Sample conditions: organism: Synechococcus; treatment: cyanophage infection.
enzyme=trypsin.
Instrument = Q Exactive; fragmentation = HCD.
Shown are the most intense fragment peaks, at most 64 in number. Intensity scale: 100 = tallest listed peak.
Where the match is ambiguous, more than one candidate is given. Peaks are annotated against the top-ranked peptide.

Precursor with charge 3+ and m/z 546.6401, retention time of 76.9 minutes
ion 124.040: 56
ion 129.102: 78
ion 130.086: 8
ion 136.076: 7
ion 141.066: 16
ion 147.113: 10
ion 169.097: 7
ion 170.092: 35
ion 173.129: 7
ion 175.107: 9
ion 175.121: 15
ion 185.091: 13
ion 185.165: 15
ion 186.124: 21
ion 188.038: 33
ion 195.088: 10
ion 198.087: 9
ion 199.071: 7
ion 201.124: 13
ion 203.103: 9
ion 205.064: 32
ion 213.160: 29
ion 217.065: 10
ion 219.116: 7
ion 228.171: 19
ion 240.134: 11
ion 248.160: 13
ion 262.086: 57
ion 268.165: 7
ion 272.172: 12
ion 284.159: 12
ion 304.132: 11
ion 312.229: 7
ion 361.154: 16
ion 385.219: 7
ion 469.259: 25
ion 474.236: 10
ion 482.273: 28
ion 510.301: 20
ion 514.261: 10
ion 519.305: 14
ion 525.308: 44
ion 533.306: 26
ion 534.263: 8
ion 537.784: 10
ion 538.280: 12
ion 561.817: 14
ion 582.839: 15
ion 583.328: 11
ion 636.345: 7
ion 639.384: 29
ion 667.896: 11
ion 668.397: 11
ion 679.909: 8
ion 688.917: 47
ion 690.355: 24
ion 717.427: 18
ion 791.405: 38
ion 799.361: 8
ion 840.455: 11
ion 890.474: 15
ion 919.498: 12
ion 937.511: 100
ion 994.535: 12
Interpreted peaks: {"147.113": "y(1)", "248.160": "y(2)", "385.219": "y(3)", "482.273": "y(4)", "840.455": "y(8)", "937.511": "y(9)", "469.259": "y(9)++", "533.306": "y(10)++", "582.839": "y(11)++", "639.384": "y(12)++", "688.917": "y(13)++", "262.086": "b(2)", "361.154": "b(3)", "474.236": "b(4)", "129.102": "y(1)-H2O", "130.086": "y(1)-NH3", "919.498": "y(9)-H2O", "679.909": "y(13)-H2O++", "198.087": "b(2)-CH4SO", "525.308": "precursor-CH4SO+++", "312.229": "int(VLV)"}
Candidate: (+57.02)-GM(+15.99)VLVKPGSITPHTK
Probability correct: 60%